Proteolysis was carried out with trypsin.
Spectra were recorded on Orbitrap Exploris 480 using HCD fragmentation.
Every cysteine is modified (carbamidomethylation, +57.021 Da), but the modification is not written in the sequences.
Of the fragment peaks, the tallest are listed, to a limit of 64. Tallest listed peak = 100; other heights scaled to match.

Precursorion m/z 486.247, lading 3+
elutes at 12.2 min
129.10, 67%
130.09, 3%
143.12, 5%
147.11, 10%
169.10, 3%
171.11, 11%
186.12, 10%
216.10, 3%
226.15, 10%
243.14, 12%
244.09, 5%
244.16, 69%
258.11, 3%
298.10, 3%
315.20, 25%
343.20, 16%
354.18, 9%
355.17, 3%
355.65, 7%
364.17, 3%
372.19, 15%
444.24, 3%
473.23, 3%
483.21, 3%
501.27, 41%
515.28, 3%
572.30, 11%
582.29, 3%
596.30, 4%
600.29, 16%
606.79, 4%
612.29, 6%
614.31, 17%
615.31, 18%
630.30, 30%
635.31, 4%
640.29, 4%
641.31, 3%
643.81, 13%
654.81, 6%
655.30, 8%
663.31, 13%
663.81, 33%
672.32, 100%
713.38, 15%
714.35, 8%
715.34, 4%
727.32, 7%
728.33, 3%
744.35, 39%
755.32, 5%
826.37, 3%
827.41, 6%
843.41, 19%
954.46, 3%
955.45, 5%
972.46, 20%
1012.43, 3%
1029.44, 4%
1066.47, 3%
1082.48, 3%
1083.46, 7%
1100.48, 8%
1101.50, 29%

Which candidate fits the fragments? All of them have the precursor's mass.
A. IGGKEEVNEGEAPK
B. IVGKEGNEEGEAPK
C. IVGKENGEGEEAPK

Which one? A, IGGKEEVNEGEAPK. How many b and y ions match? 17 for A, 8 for B and 7 for C.

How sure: 99%
Peak assignments:
147.11: y1
244.16: y2
315.20: y3
444.24: y4
501.27: y5
630.30: y6
744.35: y7
843.41: y8
972.46: y9
1101.50: y10
615.31: y11^2
643.81: y12^2
672.32: y13^2
171.11: b2
614.31: b6
713.38: b7
827.41: b8
129.10: y1-18
130.09: y1-17
226.15: y2-18
612.29: y6-18
727.32: y7-17
364.17: y7-17^2
954.46: y9-18
606.79: y11-17^2
635.31: y12-17^2
663.31: y13-18^2
663.81: y13-17^2
596.30: b6-18
143.12: a2
169.10: internal-AP
186.12: internal-GK
216.10: internal-NE-28
243.14: internal-GGK
244.09: internal-NE
258.11: internal-GEA
372.19: internal-GGKE